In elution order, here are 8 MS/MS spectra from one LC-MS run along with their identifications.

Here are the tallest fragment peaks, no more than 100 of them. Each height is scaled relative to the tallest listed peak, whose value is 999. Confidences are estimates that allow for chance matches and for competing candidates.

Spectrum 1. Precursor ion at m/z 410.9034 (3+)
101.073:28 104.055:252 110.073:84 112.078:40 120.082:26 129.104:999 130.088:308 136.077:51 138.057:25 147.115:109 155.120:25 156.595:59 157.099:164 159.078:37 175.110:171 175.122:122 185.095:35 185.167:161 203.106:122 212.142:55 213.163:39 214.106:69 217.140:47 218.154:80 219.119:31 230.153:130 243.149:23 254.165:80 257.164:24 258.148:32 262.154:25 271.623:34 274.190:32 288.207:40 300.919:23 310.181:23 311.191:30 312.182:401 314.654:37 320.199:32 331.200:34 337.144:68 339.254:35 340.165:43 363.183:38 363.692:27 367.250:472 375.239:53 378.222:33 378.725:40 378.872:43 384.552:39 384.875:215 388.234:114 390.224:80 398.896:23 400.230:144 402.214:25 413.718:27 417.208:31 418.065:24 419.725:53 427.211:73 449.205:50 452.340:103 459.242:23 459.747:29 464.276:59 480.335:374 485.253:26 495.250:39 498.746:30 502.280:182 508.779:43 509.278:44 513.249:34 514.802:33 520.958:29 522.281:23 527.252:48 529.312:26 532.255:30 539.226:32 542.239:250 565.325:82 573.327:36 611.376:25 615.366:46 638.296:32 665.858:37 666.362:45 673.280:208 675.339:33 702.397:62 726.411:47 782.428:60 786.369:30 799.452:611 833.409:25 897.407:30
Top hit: TTTKPSLNNVR, confident, 99%
Labelled peaks: 175.11 a2, 175.12 y1, 185.10 b2-H2O, 203.11 b2, 257.16 y2-NH3, 274.19 y2, 331.20 int TTK, 388.23 y3, 400.23 y7^2, 413.72 b8-NH3^2, 464.28 y8^2, 485.25 y4-NH3, 502.28 y4, 514.80 y9^2, 565.33 y10^2, 615.37 y5, 702.40 y6, 782.43 y7-NH3, 799.45 y7

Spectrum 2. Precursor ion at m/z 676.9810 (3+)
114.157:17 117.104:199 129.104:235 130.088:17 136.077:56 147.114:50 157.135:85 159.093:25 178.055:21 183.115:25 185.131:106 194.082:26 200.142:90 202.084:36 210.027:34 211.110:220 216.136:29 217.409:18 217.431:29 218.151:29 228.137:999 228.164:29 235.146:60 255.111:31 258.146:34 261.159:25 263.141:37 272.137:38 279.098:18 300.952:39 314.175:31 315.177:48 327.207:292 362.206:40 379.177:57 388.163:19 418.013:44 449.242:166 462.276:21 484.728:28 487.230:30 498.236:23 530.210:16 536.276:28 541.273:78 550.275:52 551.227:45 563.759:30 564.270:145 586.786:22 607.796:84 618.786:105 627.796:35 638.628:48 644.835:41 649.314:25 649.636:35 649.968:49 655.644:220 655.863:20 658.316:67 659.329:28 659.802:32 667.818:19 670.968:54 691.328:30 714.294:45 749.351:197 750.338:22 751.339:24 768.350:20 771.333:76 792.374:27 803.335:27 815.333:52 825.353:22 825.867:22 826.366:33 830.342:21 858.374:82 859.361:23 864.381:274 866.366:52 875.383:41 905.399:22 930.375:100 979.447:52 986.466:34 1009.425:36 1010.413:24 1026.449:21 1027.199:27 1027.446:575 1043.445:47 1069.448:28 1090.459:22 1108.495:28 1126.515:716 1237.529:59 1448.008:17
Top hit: DRPEGSESKLDTYGDGM[+15.9949]R, fairly confident, 90%
Labelled peaks: 136.08 immonium Y, 255.11 b2-NH3, 272.14 b2, 379.18 y3, 484.73 b9-H2O^2, 487.23 y5-CH4SO, 498.24 b4, 541.27 b10-H2O^2, 550.28 b10^2, 551.23 y5, 607.80 b11^2, 638.63 y17^3, 649.31 b12-H2O^2, 655.64 precursor-CH4SO^3, 658.32 b12^2, 670.97 precursor-H2O^3, 714.29 y6, 751.34 y7-CH4SO, 768.35 b14^2, 771.33 b7, 815.33 y7, 825.87 b15^2, 826.37 b15^2 iso1, 858.37 b8, 866.37 y8-CH4SO, 930.38 y8, 986.47 b9, 1043.45 y9

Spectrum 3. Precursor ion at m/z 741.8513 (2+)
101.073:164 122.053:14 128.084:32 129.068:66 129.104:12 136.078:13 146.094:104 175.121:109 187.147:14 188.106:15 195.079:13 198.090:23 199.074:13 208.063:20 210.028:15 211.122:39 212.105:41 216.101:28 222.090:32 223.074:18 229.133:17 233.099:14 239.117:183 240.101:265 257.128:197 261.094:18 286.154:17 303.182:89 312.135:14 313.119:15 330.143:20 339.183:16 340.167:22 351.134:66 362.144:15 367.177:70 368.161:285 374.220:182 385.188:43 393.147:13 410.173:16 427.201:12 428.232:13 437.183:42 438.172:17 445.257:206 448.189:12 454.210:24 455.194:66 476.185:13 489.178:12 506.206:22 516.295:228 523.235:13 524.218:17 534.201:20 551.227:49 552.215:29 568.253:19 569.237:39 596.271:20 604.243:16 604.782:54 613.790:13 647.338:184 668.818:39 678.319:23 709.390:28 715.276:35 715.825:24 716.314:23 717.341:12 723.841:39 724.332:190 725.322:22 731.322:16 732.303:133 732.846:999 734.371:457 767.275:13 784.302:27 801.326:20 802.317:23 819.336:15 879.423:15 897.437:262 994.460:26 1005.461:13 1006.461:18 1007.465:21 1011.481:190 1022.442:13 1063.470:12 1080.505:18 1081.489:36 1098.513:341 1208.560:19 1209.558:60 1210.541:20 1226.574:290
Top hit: QQQSNYSMAAAQR, confident, 99%
Labelled peaks: 101.07 a1, 136.08 immonium Y, 175.12 y1, 188.11 int QS-CO, 198.09 int QS-H2O, 216.10 int QS, 229.13 a2, 239.12 b2-H2O, 240.10 b2-NH3, 257.13 b2, 286.15 y2-NH3, 303.18 y2, 312.14 int QSN-H2O, 330.14 int QSN, 367.18 b3-H2O, 368.16 b3-NH3, 374.22 y3, 385.19 b3, 428.23 y4-NH3, 445.26 y4, 454.21 b4-H2O, 455.19 b4-NH3, 516.30 y5, 568.25 b5-H2O, 569.24 b5-NH3, 604.78 y11-H2O^2, 613.79 y11^2, 647.34 y6, 668.82 y12-H2O^2, 717.34 y7-NH3, 731.32 b6-H2O, 732.30 b6-NH3, 732.85 precursor-H2O^2, 734.37 y7, 819.34 b7-NH3, 879.42 y8-H2O, 897.44 y8, 994.46 y9-NH3, 1011.48 y9, 1080.51 y10-H2O, 1081.49 y10-NH3, 1098.51 y10, 1208.56 y11-H2O, 1226.57 y11

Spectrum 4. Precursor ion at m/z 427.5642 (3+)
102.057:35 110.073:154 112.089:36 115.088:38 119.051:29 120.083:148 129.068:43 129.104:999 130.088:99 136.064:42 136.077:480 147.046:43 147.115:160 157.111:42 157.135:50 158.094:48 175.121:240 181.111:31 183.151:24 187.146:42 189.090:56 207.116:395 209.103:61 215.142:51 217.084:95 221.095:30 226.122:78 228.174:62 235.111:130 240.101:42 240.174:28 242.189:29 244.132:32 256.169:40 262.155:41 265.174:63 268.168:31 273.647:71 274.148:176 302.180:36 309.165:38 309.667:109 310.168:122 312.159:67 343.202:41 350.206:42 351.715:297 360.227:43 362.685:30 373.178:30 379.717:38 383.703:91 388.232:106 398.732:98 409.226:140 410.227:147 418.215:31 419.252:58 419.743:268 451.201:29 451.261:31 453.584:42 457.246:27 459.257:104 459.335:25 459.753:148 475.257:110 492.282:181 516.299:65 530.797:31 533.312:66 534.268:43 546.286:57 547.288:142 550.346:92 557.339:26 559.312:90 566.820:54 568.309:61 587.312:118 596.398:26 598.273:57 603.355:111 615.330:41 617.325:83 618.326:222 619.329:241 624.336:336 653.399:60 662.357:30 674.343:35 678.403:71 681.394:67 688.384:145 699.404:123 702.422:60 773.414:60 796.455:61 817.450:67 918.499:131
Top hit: YGSETFHALKK, fairly confident, 90%
Labelled peaks: 102.06 immonium E, 110.07 immonium H, 120.08 immonium F, 129.10 y1-H2O, 130.09 y1-NH3, 136.08 immonium Y, 147.12 y1, 221.10 b2, 459.34 y4, 530.80 y9^2, 559.31 y10^2, 596.40 y5

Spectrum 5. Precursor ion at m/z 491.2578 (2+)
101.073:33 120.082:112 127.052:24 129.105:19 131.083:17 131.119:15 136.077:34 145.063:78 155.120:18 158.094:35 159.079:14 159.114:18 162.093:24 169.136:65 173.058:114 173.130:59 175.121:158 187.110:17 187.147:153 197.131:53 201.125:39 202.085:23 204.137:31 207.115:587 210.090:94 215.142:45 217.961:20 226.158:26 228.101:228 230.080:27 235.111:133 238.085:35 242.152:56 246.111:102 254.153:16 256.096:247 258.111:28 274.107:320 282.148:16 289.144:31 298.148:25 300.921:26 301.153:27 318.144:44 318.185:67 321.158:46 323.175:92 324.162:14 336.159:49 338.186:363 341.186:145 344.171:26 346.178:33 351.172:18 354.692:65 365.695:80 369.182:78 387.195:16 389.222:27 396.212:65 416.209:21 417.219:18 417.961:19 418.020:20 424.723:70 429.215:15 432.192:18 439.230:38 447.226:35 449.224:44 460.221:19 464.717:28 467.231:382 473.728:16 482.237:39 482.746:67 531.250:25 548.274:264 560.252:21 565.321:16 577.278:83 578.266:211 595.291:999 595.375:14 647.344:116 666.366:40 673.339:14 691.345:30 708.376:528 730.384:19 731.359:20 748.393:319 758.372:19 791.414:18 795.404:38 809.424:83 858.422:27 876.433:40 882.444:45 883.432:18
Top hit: VSESIQYR, fairly confident, 90%
Labelled peaks: 101.07 immonium Q, 136.08 immonium Y, 158.09 y1-NH3, 159.11 a2, 175.12 y1, 187.11 b2, 321.16 y2-NH3, 338.19 y2, 449.22 y3-NH3, 482.75 precursor-NH3^2, 666.37 y5, 795.40 y6, 882.44 y7
Likely interfering peptide: DGTLQEYR (2+, m/z 491.24): 173.06 b2, 274.11 b3, 387.20 b4, 467.23 y3, 595.29 y4, 708.38 y5, 809.42 y6

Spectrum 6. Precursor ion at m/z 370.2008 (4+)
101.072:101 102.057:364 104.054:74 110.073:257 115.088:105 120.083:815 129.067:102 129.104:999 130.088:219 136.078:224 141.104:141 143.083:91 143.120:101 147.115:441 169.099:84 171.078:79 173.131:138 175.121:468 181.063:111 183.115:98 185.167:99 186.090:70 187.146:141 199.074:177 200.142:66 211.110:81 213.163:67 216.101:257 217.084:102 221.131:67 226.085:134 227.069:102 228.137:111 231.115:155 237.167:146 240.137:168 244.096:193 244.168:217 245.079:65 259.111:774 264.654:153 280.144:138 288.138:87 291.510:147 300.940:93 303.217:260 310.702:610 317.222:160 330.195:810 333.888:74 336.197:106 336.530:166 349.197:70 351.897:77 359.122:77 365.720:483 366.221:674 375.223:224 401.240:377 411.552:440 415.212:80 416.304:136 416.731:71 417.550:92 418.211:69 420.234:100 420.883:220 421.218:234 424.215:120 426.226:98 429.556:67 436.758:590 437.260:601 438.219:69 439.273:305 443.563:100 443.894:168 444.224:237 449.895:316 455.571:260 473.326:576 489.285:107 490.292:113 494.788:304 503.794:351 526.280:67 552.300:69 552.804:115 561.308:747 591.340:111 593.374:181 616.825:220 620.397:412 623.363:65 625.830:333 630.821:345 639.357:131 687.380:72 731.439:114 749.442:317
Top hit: INEDEKEFGLKR, confident, 99%
Labelled peaks: 102.06 immonium E, 120.08 immonium F, 175.12 y1, 200.14 a2, 211.11 b2-NH3, 228.14 b2, 237.17 y4^2, 303.22 y2, 310.70 y5^2, 336.20 y8^3, 359.12 int NED, 366.22 y6-H2O^2, 375.22 y6^2, 416.30 y3, 439.27 y7^2, 455.57 y11^3, 473.33 y4, 494.79 y8-H2O^2, 503.79 y8^2, 552.30 y9-H2O^2, 561.31 y9^2, 616.83 y10-H2O^2, 620.40 y5, 625.83 y10^2, 749.44 y6

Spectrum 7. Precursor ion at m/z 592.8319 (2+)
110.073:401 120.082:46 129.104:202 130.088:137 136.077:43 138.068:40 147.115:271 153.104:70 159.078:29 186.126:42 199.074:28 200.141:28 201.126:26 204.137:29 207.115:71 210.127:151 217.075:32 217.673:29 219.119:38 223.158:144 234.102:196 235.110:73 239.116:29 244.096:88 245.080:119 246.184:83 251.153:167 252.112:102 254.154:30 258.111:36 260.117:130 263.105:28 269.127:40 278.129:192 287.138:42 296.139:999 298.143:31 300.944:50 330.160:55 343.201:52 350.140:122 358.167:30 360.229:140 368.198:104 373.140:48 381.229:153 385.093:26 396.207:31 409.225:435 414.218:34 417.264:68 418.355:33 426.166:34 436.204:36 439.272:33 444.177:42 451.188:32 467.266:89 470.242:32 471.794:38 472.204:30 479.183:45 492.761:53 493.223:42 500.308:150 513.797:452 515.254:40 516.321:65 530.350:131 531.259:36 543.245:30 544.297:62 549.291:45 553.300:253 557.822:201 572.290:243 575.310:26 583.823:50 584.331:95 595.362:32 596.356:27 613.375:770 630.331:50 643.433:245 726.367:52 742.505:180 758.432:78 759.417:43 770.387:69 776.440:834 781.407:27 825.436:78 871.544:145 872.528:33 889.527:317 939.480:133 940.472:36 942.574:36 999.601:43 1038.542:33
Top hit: GTHIYPGVNVK, confident, 99%
Labelled peaks: 110.07 immonium H, 129.10 y1-H2O, 130.09 y1-NH3, 136.08 immonium Y, 147.12 y1, 159.08 b2, 223.16 int HI-CO, 239.12 int TH, 246.18 y2, 251.15 int HI, 254.15 int PGV, 278.13 b3-H2O, 296.14 b3, 343.20 y3-NH3, 360.23 y3, 368.20 int PGVN, 381.23 a4, 409.23 b4, 414.22 int HIY, 467.27 int PGVNV, 470.24 b9^2, 513.80 y9^2, 516.32 y5, 544.30 a5, 572.29 b5, 583.82 precursor-H2O^2, 613.38 y6, 726.37 b7, 759.42 y7-NH3, 776.44 y7, 825.44 b8, 889.53 y8, 939.48 b9, 1038.54 b10

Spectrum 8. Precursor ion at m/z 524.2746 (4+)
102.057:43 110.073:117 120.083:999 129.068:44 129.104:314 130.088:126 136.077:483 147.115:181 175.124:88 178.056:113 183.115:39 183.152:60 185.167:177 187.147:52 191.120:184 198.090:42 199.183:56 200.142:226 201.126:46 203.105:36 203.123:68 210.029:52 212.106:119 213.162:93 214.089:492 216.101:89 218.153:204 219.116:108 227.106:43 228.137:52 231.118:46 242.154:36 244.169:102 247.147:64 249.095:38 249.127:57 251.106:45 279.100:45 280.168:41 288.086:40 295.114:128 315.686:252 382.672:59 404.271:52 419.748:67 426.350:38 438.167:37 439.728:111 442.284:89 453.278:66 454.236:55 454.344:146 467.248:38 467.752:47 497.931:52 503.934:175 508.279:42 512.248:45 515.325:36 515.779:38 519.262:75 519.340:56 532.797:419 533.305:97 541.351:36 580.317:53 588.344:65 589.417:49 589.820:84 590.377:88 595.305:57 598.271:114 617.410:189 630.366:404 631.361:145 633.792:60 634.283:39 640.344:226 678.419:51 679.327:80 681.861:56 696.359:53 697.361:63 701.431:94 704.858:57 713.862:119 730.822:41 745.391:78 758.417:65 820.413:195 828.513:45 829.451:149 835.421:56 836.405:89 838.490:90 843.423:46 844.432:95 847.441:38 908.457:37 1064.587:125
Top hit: KIIVYPNAGDDYDPETKR, confident, 99%
Labelled peaks: 102.06 immonium E, 136.08 immonium Y, 175.12 y1, 315.69 y5^2, 404.27 y3, 426.35 a4, 454.34 b4, 512.25 y8^2, 589.42 a5, 598.27 y10^2, 617.41 b5, 630.37 y5, 633.79 y11^2, 730.82 y13-NH3^2, 745.39 y6, 828.51 b7, 908.46 y7
Likely interfering peptide: FM[+15.9949]TNPEHIQIEAK (3+, m/z 525.27): 147.12 y1, 218.15 y2, 295.11 b2, 588.34 y5, 701.43 y6, 838.49 y7, 1064.59 y9

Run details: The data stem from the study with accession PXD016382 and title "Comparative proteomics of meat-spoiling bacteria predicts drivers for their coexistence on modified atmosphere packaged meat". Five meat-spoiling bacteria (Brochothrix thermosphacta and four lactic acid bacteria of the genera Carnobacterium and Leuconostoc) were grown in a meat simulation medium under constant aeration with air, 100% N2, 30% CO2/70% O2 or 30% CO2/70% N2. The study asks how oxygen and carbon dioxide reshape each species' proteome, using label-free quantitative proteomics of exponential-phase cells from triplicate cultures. Conditions of this sample: material: bacterial cells; medium: meat simulation medium; time: exponential growth phase. Peptides were generated by digestion with trypsin. Acquisition details: instrument Q Exactive HF-X, fragmentation HCD.